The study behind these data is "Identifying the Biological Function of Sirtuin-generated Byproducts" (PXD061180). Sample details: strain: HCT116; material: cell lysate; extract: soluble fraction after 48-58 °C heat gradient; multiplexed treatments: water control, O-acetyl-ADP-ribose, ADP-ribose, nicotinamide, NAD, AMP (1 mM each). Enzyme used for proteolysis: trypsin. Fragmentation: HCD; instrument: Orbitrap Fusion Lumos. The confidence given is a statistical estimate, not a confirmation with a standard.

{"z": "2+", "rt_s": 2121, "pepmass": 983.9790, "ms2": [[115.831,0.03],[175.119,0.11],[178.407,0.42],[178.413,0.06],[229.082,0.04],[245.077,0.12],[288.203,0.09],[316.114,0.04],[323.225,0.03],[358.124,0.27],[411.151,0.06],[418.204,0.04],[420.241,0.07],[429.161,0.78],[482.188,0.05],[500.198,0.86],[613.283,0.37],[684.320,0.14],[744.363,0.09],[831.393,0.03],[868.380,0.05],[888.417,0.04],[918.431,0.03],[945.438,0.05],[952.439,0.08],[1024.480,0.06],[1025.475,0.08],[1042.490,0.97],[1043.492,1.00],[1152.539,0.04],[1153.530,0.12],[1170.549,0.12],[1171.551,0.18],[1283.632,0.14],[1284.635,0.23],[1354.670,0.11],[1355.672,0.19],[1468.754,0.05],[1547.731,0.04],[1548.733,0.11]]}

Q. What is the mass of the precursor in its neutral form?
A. Neutral mass = 2 × (m/z − 1.00728) = 1965.943 Da.

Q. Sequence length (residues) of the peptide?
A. Residues: 21.

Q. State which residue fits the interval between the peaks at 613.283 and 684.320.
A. The gap equals 71.037 and corresponds to alanine (A), which has a residue mass of 71.037.

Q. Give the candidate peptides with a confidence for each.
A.
  (ac)-ADEAALALQPGGSPSAAGADR (prob. 99%)

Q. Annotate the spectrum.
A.
mz,ion
1043.49,y12 iso1
1042.49,y12
500.20,b5
429.16,b4
613.28,b6
358.12,b3
1171.55,y13 iso1
684.32,b7
1283.63,y14
1170.55,y13
245.08,int(DE)
1153.53,y13-NH3
1354.67,y15
175.12,y1
744.36,y8
1024.48,y12-H2O
411.15,b4-H2O
945.44,y11
482.19,b5-H2O
316.11,int(DEA)
229.08,b2
888.42,y10
1152.54,y13-H2O
418.20,y4
831.39,y9